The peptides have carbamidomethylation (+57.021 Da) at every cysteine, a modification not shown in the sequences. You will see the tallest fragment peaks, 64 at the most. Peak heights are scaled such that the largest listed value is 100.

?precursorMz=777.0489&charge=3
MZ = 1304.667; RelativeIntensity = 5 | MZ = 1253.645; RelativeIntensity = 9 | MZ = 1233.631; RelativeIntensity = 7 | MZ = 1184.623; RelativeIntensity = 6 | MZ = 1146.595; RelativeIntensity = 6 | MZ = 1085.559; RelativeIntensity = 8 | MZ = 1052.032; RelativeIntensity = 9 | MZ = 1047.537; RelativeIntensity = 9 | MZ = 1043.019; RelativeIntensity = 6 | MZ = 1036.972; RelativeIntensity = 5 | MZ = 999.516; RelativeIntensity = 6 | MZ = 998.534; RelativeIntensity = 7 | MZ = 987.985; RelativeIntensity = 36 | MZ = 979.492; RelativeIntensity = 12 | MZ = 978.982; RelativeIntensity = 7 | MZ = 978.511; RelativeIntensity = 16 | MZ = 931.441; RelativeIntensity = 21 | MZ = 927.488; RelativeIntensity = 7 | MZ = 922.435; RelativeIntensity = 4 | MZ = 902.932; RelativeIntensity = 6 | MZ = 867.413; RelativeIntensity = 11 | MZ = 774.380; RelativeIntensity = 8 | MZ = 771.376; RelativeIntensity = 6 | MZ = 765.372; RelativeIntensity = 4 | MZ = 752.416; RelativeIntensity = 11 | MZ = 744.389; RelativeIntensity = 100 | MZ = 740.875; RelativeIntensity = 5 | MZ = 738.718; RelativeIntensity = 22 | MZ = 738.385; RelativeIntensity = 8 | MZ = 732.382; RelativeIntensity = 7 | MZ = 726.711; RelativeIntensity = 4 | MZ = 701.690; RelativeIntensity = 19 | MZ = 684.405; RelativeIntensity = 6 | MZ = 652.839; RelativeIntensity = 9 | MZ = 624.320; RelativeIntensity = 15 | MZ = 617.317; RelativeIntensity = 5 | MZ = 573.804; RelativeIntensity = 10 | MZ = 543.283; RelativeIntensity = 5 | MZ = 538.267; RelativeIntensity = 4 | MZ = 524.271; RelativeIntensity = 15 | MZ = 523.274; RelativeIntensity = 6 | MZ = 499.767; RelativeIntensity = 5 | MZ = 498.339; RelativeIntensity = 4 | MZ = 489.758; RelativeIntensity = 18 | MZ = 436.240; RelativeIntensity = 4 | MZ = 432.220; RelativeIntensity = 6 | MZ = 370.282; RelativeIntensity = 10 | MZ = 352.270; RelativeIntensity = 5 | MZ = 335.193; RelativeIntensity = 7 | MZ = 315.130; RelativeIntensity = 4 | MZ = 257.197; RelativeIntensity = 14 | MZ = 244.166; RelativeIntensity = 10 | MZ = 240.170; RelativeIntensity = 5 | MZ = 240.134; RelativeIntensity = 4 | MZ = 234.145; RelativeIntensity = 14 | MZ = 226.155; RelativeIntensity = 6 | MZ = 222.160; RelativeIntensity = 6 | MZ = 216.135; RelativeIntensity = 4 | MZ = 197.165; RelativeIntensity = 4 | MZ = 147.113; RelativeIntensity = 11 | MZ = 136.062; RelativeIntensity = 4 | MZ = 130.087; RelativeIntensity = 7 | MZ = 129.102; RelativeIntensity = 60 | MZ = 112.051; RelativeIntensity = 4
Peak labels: y1 +K (147.113), y2 +S (234.145), y3 +T (335.193), y4 +T (436.240), y5 +S (523.274), y6 +T (624.320), y7 +K (752.416), y9 +PE (978.511), y9^2 (489.758), y21^2 (1036.972), b2 +KK (257.197), b2^2 (129.102), b3 +L (370.282), b5 +GA (498.339), b7 +GE (684.405), b10 +GGE (927.488), b11 +A (998.534), b11^2 (499.767), b12 +S (1085.559), b12^2 (543.283), b13 +V (1184.623), y1-NH3 (130.087), y2-H2O (216.135), y10-H3PO4 (1047.537), y10-H3PO4^2 (524.271), y11-H3PO4 (1146.595), y11-H3PO4^2 (573.804), y12-H3PO4 (1233.631), y12-H3PO4^2 (617.317), y13-H3PO4 (1304.667), y13-H3PO4^2 (652.839), y16-H3PO4^2 (774.380), y18-H3PO4^2 (867.413), y19-H3PO4^2 (902.932), y20-H3PO4^2 (931.441), y21-H3PO4^2 (987.985), y22-H3PO4^2 (1052.032), b2-NH3 (240.170), b3-H2O (352.270), b14-H3PO4 (1253.645), b21-H3PO4^2 (999.516), b22-H3PO4^2 (1043.019), p-H3PO4^3 (744.389), p-NH3^3 (771.376), int GAGE (315.130)
Matches:
  KKLGAGEGGEASVS(ph)PEKTSTTSK [confident, 99%]
PTMs: phosphorylation on S14; Chemical formula: C93H162N27O40P; Calculated mass: 2328.1210 Da; Mass error: +1.7 ppm; Bond coverage: 16 of 22; Protein match: Treacle protein (TCOF1, Q13428); Position in protein: 1365-1387; Species: Homo sapiens

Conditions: Sample: Homo sapiens. Sample conditions: material: cultured cells (cell line). MS instrument: Q Exactive HF.